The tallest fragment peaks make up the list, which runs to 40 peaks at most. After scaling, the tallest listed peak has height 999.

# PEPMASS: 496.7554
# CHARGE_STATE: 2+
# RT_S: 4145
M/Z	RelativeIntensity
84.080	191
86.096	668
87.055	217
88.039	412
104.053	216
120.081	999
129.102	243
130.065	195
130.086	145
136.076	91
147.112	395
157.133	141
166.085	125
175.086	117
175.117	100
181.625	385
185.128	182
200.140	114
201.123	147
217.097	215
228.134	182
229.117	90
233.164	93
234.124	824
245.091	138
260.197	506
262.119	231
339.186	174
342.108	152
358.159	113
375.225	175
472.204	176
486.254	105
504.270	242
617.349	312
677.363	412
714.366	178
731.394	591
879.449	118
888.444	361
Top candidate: NFNLEDLK
Probability: 0.50
Other contenders: NFNIEDLK - 0.50
Mass alone cannot separate the I and L versions.
Measured neutral mass: 991.496 Da
Explained peaks, assuming the first: 147.112 y1 +K; 260.197 y2 +L; 375.225 y3 +D; 504.270 y4 +E; 617.349 y5 +L; 731.394 y6 +N; 262.119 b2 +NF; 129.102 y1-H2O; 130.086 y1-NH3; 486.254 y4-H2O; 714.366 y6-NH3; 245.091 b2-NH3; 87.055 a1; 234.124 a2; 200.140 int. NL-CO; 201.123 int. DL-CO; 228.134 int. NL; 229.117 int. DL; 358.159 int. LED; 472.204 int. NLED; 84.080 immonium K-NH3; 86.096 immonium L/I; 88.039 immonium D; 120.081 immonium F

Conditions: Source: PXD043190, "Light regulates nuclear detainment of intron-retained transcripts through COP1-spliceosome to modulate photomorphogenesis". The sample derives from Arabidopsis thaliana. Sample conditions: genotype: DCS2 overexpression (YFP tag); treatment: immunoprecipitation bait DCS2 (YFP tag). The peptides result from digestion with trypsin. Instrument: Orbitrap Fusion, HCD.